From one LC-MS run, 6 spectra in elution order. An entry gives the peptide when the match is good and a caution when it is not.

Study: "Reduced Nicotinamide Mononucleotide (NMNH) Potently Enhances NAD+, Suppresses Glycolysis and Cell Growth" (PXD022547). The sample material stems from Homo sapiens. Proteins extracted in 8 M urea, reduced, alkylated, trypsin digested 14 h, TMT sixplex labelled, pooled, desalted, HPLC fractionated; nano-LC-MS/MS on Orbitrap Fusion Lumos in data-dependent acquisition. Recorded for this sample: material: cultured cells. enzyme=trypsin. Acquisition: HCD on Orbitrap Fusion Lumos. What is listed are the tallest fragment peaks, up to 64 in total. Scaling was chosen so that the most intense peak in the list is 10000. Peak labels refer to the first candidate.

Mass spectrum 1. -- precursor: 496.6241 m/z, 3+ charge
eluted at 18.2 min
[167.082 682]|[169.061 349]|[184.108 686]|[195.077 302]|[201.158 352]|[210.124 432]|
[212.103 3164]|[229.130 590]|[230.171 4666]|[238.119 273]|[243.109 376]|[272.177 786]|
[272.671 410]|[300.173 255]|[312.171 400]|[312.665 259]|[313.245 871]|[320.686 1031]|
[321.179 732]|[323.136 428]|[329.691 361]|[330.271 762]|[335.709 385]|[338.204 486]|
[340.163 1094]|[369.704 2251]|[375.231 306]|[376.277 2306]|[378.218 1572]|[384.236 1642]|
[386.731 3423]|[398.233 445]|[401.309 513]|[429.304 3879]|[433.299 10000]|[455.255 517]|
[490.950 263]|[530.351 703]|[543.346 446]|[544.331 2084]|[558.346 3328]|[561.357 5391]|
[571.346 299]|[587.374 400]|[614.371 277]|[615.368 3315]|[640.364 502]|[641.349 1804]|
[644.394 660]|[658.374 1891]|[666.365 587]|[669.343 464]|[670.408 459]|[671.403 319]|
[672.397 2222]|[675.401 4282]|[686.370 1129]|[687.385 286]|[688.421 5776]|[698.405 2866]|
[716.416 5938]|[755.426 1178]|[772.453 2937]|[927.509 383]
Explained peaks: 376.277: y1+ | 433.299: y2+ | 561.357: y3+ | 675.401: y4+ | 338.204: y4++ | 772.453: y5+ | 386.731: y5++ | 429.304: b2+ | 558.346: b3+ | 615.368: b4+ | 716.416: b5+ | 927.509: b7+ | 543.346: y3-H2O+ | 544.331: y3-NH3+ | 272.671: y3-NH3++ | 658.374: y4-NH3+ | 329.691: y4-NH3++ | 755.426: y5-NH3+ | 378.218: y5-NH3++ | 698.405: b5-H2O+ | 398.233: b6-H2O++ | 455.255: b7-H2O++ | 330.271: a1+ | 401.309: a2+ | 530.351: a3+ | 587.374: a4+ | 688.421: a5+ | 490.950: precursor-NH3+++ | 184.108: int PN-CO | 212.103: int PN | 243.109: int NQ | 340.163: int PNQ | 230.171: tag ion
First choice: K(+229.16)AEGTPNQGK(+229.16) (prob. 98%)
Error: -0.3 ppm
Cleavages seen: 8 of 9
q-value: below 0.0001
Order not fixed by the main ion series: K1-A2

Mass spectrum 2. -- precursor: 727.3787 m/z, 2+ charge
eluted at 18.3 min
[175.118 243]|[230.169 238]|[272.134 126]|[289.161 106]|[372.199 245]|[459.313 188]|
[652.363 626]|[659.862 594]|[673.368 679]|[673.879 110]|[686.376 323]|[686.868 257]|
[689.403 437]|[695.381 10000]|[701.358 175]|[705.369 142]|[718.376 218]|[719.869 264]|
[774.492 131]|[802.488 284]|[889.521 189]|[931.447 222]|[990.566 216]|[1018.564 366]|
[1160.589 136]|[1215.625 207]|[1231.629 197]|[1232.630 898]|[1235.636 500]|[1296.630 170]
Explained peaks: 175.118: y1+ | 289.161: y2+ | 459.313: b2+ | 689.403: b4+ | 802.488: b5+ | 889.521: b6+ | 1018.564: b7+ | 272.134: y2-NH3+ | 372.199: y3-CH4SO+ | 701.358: y6-CH4SO+ | 931.447: y8-CH4SO+ | 774.492: a5+ | 990.566: a7+ | 695.381: precursor-CH4SO++ | 718.376: precursor-H2O++ | 230.169: tag ion
First choice: TK(+229.16)TEISEM(+15.99)NR (prob. 90%)
Error: -1.2 ppm
Cleavages seen: 7 of 9
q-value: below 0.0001
Order not fixed by the main ion series: T1-K2, T3-E4

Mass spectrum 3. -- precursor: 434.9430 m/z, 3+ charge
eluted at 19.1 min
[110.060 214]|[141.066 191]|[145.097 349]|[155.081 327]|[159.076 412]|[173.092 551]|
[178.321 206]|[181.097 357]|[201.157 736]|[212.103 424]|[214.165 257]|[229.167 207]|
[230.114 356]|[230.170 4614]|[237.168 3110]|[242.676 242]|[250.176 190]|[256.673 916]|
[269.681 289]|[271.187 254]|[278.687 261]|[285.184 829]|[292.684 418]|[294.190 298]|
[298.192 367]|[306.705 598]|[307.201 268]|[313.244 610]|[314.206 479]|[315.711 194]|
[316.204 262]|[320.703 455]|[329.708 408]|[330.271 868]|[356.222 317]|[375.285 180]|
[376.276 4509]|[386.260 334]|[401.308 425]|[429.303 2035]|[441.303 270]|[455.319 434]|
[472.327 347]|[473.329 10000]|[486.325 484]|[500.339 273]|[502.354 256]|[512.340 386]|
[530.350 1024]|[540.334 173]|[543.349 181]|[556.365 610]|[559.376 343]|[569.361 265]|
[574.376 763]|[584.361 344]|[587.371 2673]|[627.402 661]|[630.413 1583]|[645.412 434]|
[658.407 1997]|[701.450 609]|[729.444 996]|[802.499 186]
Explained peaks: 376.276: y1+ | 473.329: y2+ | 237.168: y2++ | 574.376: y3+ | 645.412: y4+ | 429.303: b2+ | 530.350: b3+ | 587.371: b4+ | 294.190: b4++ | 658.407: b5+ | 329.708: b5++ | 729.444: b6+ | 455.319: y2-H2O+ | 556.365: y3-H2O+ | 278.687: y3-H2O++ | 627.402: y4-H2O+ | 314.206: y4-H2O++ | 512.340: b3-H2O+ | 256.673: b3-H2O++ | 569.361: b4-H2O+ | 285.184: b4-H2O++ | 320.703: b5-H2O++ | 356.222: b6-H2O++ | 330.271: a1+ | 401.308: a2+ | 502.354: a3+ | 559.376: a4+ | 630.413: a5+ | 701.450: a6+ | 141.066: int TG-H2O | 145.097: int AT-CO | 155.081: int AT-H2O | 159.076: int TG | 173.092: int AT | 212.103: int ATG-H2O | 230.114: int ATG | 230.170: tag ion
First choice: K(+229.16)ATGAATPK(+229.16) (prob. 90%)
Error: -0.1 ppm
Cleavages seen: 7 of 8
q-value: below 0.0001
Order not fixed by the main ion series: K1-A2

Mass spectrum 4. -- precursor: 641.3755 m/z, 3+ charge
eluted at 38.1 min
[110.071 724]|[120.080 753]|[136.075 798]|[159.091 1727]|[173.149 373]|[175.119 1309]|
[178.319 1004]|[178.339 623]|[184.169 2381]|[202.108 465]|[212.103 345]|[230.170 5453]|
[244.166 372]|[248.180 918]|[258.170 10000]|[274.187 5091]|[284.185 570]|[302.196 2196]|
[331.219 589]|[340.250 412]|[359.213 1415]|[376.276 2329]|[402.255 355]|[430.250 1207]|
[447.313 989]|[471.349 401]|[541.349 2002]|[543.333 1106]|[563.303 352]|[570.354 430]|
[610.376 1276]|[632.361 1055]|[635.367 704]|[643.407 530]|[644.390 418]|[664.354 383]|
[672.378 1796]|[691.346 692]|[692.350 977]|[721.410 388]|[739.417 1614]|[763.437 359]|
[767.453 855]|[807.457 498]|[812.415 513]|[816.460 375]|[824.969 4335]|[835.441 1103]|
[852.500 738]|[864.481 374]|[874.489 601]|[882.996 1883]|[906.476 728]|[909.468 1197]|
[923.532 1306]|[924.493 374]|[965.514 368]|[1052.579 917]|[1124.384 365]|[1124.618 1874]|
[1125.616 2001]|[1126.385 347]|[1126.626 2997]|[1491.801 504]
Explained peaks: 175.119: y1+ | 274.187: y2+ | 471.349: b2+ | 767.453: b9++ | 824.969: b10++ | 816.460: b10-NH3++ | 635.367: precursor-H2O+++ | 120.080: immonium F | 230.170: tag ion
First choice: K(+229.16)LFNLSK(+229.16)EDDVR (prob. 30%); (+229.16)-KLFNLSK(+229.16)EDDVR (prob. 15%)
The peaks do not settle the modification site.

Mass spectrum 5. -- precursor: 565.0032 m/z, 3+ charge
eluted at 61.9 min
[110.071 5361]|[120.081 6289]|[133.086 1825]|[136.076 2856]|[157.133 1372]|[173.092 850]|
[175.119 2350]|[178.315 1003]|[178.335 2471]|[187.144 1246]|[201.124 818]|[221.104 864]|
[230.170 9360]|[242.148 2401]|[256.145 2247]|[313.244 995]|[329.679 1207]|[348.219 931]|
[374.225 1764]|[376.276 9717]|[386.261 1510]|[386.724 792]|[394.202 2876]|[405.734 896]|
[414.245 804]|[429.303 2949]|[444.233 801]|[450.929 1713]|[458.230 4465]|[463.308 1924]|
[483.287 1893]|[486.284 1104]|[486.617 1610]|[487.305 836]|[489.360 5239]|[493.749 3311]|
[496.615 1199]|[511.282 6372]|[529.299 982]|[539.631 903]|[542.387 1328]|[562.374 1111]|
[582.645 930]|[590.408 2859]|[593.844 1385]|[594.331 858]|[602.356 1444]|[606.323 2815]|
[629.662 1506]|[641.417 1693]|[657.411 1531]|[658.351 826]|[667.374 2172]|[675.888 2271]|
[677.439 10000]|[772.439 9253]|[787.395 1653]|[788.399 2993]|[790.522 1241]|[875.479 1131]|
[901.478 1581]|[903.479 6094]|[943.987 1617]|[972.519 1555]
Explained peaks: 376.276: y1+ | 489.360: y2+ | 590.408: y3+ | 677.439: y4+ | 790.522: y5+ | 429.303: b2+ | 542.387: b3+ | 657.411: b4+ | 772.439: b5+ | 386.724: b5++ | 903.479: b6+ | 230.170: tag ion
First choice: K(+229.16)ALDDMISTLK(+229.16) (prob. 98%)
Error: -1.2 ppm
Cleavages seen: 9 of 10
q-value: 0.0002
Order not fixed by the main ion series: K1-A2

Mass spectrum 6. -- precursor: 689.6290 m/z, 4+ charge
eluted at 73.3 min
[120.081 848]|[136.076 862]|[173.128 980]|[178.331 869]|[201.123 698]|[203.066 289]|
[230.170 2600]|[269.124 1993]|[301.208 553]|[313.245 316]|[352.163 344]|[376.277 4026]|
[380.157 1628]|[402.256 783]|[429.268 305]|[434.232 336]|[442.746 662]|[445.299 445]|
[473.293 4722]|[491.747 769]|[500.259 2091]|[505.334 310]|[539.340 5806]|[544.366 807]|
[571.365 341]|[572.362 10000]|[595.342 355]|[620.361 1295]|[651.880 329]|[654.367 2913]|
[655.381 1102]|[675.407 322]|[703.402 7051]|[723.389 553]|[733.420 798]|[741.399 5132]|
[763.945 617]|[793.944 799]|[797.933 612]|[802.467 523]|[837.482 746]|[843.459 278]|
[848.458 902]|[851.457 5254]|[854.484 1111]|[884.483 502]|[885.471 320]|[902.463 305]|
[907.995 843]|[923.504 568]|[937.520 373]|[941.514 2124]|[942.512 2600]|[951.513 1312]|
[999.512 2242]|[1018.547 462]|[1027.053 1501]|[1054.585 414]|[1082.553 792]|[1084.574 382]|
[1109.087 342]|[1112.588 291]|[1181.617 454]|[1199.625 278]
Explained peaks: 376.277: y1+ | 539.340: y2+ | 654.367: y3+ | 741.399: y4+ | 854.484: y5+ | 941.514: y6+ | 763.945: y9++ | 837.482: y10++ | 1027.053: y14++ | 301.208: b1+ | 402.256: b2+ | 473.293: b3+ | 572.362: b4+ | 703.402: b5+ | 1082.553: b9+ | 793.944: b11++ | 851.457: b12++ | 907.995: b13++ | 951.513: b14++ | 1109.087: b17++ | 723.389: y4-H2O+ | 923.504: y6-H2O+ | 1018.547: y14-NH3++ | 942.512: b14-H2O++ | 1181.617: b18-H2O++ | 445.299: a3+ | 544.366: a4+ | 675.407: a5+ | 173.128: int IS-CO | 201.123: int IS | 203.066: int SD | 380.157: int PD(-18.01)GQ | 505.334: int FK(+229.16) | 620.361: int FK(+229.16)D | 884.483: int PD(-18.01)GQFK(+229.16) | 120.081: immonium F | 136.076: immonium Y | 230.170: tag ion
First choice: (+229.16)-ATAVMPD(-18.01)GQFK(+229.16)DISLSDYK(+229.16) (prob. 85%)
Error: -0.1 ppm
Cleavages seen: 15 of 18
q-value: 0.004
Order not fixed by the main ion series: P6-Q9